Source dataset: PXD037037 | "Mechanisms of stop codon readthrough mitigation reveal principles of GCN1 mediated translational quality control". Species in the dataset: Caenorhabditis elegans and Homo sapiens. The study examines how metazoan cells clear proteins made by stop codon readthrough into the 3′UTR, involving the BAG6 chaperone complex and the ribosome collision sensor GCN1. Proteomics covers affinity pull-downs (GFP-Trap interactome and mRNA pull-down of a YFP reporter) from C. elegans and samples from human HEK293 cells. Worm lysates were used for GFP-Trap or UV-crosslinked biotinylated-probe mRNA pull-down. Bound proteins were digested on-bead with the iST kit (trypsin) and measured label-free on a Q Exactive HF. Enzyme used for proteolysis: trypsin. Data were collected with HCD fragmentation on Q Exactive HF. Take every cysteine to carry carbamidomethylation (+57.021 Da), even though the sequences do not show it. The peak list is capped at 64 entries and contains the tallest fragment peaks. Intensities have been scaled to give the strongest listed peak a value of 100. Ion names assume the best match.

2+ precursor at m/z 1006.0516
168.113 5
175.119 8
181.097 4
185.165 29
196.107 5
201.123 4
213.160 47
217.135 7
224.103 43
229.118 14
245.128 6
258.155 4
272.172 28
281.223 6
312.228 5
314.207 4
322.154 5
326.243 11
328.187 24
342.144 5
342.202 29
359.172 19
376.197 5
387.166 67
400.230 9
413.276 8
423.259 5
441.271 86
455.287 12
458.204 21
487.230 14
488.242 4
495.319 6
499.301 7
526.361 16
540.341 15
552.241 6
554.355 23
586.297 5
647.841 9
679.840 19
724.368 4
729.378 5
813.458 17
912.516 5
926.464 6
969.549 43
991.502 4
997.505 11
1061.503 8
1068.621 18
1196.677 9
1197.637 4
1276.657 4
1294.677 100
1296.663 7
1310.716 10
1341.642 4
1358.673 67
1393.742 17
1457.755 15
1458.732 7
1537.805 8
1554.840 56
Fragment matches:
  175.119 y1 +R
  322.154 y2 +M[Oxidation]
  552.241 y4 +TE
  1061.503 y9
  1358.673 y12 +PTV
  679.840 y12(2+)
  729.378 y13(2+) +V
  213.160 b2 +LV
  326.243 b3 +L
  441.271 b4 +D
  554.355 b5 +I
  258.155 y2-64
  724.368 y6-64
  926.464 y8-64
  997.505 y9-64
  1294.677 y12-64
  1341.642 y12-17
  647.841 y12-64(2+)
  1393.742 y13-64
  423.259 b4-18
  185.165 a2
  413.276 a4
  526.361 a5
  328.187 internal VLD
  342.202 internal LDI
Call: LVLDIVPTVATTHVTEM[Oxidation]R (99%)
Mods: oxidation on M17 | Elemental formula: C88H151N23O28S | Calculated monoisotopic mass: 2010.0820 Da | Mass error: +3.3 ppm | Matched intensity: 51% | Order taken from the database: L1-V2, P7-V9, A10-V14, T15-E16